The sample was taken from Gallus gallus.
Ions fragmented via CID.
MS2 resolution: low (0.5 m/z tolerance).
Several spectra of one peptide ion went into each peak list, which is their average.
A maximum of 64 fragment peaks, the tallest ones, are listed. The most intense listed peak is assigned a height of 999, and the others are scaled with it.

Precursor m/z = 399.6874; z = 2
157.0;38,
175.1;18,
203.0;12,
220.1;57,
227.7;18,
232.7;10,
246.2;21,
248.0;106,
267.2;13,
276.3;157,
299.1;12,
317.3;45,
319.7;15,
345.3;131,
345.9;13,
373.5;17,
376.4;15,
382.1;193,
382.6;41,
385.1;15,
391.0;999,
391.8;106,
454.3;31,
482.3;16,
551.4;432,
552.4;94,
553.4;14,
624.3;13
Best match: C(+57.02)SPHAAR - 0.99
Modifications: carbamidomethylation on C1
Elemental formula: C31H51N13O10S
Intensity explained: 77%
From protein: Riboflavin-binding protein (P02752)
Protein's organism: Gallus gallus
Order not shown by the fragments: C1-S2, A6-R7
Fragment matches: a2 = 220.1, y2 = 246.2, b2 = 248.0, y5^2+ = 276.3, y3 = 317.3, b3 = 345.3, prec-H2O^2+ = 391.0, y5 = 551.4, y5 13C = 552.4